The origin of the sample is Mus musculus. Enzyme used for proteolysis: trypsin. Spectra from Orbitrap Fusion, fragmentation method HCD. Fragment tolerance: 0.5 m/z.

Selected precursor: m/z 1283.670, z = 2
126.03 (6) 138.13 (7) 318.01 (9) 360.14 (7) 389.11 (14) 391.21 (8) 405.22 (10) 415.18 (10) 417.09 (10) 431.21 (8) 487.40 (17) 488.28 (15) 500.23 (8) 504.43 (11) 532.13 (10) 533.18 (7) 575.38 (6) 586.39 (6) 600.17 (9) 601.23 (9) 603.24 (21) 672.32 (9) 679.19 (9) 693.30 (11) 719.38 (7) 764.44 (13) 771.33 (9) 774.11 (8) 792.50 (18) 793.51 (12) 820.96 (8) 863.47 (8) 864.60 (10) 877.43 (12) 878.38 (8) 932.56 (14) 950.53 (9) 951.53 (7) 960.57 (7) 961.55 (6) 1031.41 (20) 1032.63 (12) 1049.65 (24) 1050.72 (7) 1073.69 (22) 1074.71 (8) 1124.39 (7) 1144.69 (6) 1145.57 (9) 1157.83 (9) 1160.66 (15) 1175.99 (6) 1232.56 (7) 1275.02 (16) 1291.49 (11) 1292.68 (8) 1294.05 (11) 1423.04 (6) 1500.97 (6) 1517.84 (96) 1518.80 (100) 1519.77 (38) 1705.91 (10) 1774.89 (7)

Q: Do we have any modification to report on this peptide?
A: No, none.

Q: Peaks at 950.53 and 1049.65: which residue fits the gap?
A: Observed difference: 99.12. Matching residue: valine (V). Residue mass: 99.07.

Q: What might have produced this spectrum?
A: {"FLDGPYVASVPEMSPVGAYVLQVK": "high, 99%"}

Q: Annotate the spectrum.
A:
487.40	y4
586.39	y5
877.43	y8
1073.69	y10
1160.66	y11
1517.84	y14
1774.89	y17
693.30	b6
792.50	b7
863.47	b8
950.53	b9
1049.65	b10
1500.97	y14-NH3
1144.69	y22-H2O 2+
415.18	b4-H2O
932.56	b9-H2O
1031.41	b10-H2O
405.22	a4
764.44	a7
1275.02	prec-H2O 2+
878.38	y8 isotope
1050.72	b10 isotope
1074.71	y10 isotope
1518.80	y14 isotope

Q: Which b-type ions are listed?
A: b6, b7, b8, b9 and b10.

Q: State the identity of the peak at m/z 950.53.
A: m/z 950.53: b9, the first 9 residues (FLDGPYVAS), charge 1+.

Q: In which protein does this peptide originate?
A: Cadherin-12 (Cdh12, Q5RJH3), residues 160 to 183.